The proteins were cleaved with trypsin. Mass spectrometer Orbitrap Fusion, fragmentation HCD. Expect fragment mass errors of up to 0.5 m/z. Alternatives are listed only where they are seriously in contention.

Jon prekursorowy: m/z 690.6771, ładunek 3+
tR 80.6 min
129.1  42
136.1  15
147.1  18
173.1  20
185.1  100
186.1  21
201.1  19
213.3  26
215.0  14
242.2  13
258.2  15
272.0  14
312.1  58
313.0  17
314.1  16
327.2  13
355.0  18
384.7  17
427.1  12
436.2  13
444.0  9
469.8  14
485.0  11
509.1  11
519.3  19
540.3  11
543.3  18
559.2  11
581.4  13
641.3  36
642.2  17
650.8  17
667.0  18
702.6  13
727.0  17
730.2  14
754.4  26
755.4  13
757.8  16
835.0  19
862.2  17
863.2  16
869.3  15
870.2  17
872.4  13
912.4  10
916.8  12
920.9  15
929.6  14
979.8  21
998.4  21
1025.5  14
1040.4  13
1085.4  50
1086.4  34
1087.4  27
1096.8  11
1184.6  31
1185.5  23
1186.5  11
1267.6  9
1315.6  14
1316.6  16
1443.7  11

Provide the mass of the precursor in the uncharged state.
2069.009 Da, found by subtracting 1.00728 from the m/z and multiplying the difference by 3.

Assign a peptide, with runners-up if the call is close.
IVGDLEQMVSEDITLDHR, 99%

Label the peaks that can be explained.
312.1 = y(2), 427.1 = y(3), 540.3 = y(4), 641.3 = y(5), 754.4 = y(6), 998.4 = y(8), 1085.4 = y(9), 543.3 = y(9)²⁺, 1184.6 = y(10), 1315.6 = y(11), 1443.7 = y(12), 929.6 = y(16)²⁺, 213.3 = b(2), 1316.6 = b(12), 185.1 = a(2), 242.2 = a(3), 869.3 = y(7) or b(8)-NH3, 642.2 = y(5) iso1, 1086.4 = y(9) iso1, 1185.5 = y(10) iso1

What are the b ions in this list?
b2 and b12.

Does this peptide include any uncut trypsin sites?
Missed sites: 0.

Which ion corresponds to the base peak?
The ion a(2) gives the peak at m/z 185.1; it corresponds to the first 2 residues (IV), charge 1+, minus CO.